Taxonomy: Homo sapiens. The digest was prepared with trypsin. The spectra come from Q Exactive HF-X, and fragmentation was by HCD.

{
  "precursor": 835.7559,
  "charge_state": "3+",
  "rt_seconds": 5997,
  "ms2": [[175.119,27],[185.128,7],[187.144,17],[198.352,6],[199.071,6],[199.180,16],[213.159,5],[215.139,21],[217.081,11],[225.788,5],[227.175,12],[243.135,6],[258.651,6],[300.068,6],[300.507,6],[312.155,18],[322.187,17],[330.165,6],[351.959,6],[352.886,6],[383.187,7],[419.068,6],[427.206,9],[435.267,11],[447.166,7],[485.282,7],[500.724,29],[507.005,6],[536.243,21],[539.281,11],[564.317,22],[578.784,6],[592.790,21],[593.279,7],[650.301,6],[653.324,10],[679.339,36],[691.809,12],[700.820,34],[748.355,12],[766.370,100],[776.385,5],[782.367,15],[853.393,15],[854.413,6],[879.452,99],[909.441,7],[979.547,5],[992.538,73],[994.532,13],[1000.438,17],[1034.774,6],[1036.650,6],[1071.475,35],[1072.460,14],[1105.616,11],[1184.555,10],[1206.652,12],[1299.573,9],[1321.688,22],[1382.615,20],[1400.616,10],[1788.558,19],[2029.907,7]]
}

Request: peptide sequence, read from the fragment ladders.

The 3+ precursor ion, m/z 835.7559, has neutral mass 2504.246 Da.

From the C-terminus, the y series, with water plus one proton (19.018) as its origin:
y1 175.119: +156.101 = R
y2 322.187: +147.068 = F
y3 435.267: +113.080 = L/I
y4 564.317: +129.050 = E
y5 679.339: +115.022 = D
y6 766.370: +87.031 = S
y7 879.452: +113.082 = L/I
y8 992.538: +113.086 = L/I
y9 1105.616: +113.078 = L/I
y10 1206.652: +101.036 = T
y11 1321.688: +115.036 = D
MH+ exceeds the last y ion by 1183.57, corresponding to an open gap

Here is the b series, read from the N-terminus and starting from a proton (1.007):
b 539.281: +538.274 = an open gap
b 653.324: +114.043 = N
b 782.367: +129.043 = E
b 853.393: +71.026 = A
b 1000.438: +147.045 = M(+15.99)
b 1071.475: +71.037 = A
b 1184.555: +113.080 = L/I
b 1299.573: +115.018 = D
b 1400.616: +101.043 = T

Result: [538.274 Da]NEAM[Oxidation]ALDTLLLSDELFR, incomplete where a mass is shown. Read L as L or I.

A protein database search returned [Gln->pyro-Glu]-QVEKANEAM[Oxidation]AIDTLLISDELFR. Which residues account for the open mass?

[Gln->pyro-Glu]-QVEKA accounts for the 538.274 gap (calc. 538.275).
Total: 2504.247 Da calculated, 2504.246 Da from the precursor.

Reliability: 99%
Ion assignments:
ion	m/z
y1	175.119
y2	322.187
y3	435.267
y4	564.317
y5	679.339
y6	766.370
y7	879.452
y8	992.538
y9	1105.616
y10	1206.652
y11	1321.688
b5	539.281
b6	653.324
b7	782.367
b8	853.393
b8^2	427.206
b9	1000.438
b9^2	500.724
b10	1071.475
b10^2	536.243
b11	1184.555
b11^2	592.790
b12	1299.573
b12^2	650.301
b13	1400.616
b13^2	700.820
y6-18	748.355
b13-18	1382.615
b13-18^2	691.809
a3	312.155
internal AI	185.128
internal TL-28	187.144
internal DT-18	199.071
internal LL-28	199.180
internal TL	215.139
internal DT	217.081
internal LL	227.175
internal EL	243.135
internal IDT	330.165